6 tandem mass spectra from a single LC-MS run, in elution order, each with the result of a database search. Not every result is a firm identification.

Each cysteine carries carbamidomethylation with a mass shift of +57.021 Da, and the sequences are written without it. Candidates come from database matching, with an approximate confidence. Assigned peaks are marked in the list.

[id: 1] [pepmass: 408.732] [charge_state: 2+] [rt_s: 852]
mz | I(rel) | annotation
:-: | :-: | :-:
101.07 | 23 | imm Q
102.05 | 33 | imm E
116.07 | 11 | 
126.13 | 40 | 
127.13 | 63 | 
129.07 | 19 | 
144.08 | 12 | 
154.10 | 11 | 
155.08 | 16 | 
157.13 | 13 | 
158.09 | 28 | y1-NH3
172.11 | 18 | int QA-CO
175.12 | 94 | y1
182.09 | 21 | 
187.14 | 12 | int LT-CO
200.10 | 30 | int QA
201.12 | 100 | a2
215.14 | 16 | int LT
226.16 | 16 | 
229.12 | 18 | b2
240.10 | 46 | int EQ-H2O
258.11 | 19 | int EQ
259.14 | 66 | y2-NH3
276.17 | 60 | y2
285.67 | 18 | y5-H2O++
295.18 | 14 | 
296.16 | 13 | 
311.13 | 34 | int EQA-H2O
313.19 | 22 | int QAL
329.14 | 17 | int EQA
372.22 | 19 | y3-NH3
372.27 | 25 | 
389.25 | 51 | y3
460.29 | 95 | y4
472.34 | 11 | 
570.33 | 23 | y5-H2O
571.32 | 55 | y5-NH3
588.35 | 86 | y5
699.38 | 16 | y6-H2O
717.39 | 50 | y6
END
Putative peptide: VEQALTR
Confidence in the match: 0.98
Other possibilities: none close
Formula: C34H61N11O12 | Theoretical neutral mass: 815.4501 Da | Explained intensity: 79% | Organism: Actinosynnema pretiosum

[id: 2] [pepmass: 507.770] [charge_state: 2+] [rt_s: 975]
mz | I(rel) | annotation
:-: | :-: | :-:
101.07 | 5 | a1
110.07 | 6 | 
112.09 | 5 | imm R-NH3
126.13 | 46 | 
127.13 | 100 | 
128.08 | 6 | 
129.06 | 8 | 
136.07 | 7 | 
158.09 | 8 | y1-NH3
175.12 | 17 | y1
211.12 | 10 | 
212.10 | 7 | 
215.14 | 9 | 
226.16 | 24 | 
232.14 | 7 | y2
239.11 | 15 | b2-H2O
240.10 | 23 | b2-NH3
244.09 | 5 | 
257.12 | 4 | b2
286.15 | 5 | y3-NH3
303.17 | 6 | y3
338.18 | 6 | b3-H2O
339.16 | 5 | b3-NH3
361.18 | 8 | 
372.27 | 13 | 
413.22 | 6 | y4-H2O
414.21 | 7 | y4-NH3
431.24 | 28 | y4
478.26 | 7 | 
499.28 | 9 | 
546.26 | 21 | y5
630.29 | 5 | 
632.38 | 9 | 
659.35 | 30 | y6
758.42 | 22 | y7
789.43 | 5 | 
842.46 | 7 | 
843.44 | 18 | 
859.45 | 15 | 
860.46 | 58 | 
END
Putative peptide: QQVLDQAGR
Confidence in the match: 0.99
Other possibilities: none close
Formula: C41H71N15O15 | Theoretical neutral mass: 1013.5254 Da | Explained intensity: 37% | Organism: Actinosynnema pretiosum

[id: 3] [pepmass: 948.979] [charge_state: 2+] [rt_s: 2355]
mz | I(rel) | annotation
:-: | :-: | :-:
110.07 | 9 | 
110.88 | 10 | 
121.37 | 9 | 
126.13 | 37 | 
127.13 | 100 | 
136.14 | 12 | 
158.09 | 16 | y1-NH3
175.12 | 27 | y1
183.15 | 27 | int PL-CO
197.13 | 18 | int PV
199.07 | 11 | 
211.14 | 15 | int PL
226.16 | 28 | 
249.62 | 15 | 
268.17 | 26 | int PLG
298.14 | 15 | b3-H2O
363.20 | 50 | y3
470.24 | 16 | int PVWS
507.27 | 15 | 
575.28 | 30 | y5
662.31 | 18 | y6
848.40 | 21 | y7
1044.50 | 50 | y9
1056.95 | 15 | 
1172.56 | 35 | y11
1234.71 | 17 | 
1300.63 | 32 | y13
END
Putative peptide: VTDAPLGAGAPVWSPDSTR
Confidence in the match: 0.90
Other possibilities: none close
Formula: C83H129N23O28 | Theoretical neutral mass: 1895.9377 Da | Explained intensity: 59% | Organism: Actinosynnema pretiosum

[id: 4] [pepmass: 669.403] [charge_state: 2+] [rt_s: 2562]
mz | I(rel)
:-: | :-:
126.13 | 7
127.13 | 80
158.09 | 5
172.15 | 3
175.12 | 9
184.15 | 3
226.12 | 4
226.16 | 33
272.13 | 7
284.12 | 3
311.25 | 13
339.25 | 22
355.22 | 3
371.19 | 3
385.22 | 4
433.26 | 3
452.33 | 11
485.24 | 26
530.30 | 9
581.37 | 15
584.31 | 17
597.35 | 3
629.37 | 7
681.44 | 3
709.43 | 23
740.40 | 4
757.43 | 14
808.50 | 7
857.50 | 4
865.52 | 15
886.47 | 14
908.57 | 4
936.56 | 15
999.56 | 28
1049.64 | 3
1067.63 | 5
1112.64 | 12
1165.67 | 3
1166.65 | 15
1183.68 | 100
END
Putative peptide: no reliable match

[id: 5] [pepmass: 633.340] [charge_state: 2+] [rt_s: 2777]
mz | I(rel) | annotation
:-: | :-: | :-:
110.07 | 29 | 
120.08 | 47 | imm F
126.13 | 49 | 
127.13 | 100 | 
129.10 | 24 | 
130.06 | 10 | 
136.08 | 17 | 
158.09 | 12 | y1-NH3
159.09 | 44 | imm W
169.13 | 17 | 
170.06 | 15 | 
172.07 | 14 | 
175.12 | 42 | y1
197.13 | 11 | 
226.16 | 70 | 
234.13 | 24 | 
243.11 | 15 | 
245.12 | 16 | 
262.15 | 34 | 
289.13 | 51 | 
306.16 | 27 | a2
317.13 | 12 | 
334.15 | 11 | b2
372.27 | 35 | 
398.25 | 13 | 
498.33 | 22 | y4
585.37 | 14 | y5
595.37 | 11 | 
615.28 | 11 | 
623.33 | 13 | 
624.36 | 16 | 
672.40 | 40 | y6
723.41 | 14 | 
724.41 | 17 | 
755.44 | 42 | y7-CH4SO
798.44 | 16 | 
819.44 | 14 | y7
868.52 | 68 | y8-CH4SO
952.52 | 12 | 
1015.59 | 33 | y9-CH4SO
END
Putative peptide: WFLM(+15.99)SSPILR
Confidence in the match: 0.95
Other possibilities: none close
Formula: C60H92N14O14S | Theoretical neutral mass: 1264.6638 Da | Explained intensity: 38% | Organism: Actinosynnema pretiosum

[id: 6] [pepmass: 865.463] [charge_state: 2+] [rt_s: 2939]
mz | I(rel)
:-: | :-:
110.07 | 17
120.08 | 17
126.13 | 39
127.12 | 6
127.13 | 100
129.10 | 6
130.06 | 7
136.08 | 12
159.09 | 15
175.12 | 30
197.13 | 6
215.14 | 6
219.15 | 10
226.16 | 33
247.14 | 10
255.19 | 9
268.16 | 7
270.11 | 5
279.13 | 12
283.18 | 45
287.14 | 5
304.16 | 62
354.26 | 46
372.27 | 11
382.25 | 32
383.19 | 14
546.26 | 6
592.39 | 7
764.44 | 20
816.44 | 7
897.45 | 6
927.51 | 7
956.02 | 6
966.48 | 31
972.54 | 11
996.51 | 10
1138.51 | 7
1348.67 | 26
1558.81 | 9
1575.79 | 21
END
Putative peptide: no confident match

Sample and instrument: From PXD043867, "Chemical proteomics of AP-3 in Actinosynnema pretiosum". Source species: Actinosynnema pretiosum. The study asks which proteins of the ansamitocin P-3 (AP-3) producer Actinosynnema pretiosum bind its own product. Cell lysates were photo-crosslinked with an AP-3-derived diazirine-alkyne probe (QG-YNE) or a control probe lacking AP-3 (dead-YNE), enriched on streptavidin, and compared by TMT 2-plex in three assays with different UV exposure times. Recorded for this sample: strain: ATCC 31280; material: mycelium cell lysate; genotype: wild type; extract: photoaffinity probe pull-down, streptavidin enrichment; tmt mix: dead-YNE control probe (126) and QG-YNE AP-3 probe (127). For digestion, trypsin was used. Fragmentation: HCD; instrument: Orbitrap Fusion Lumos.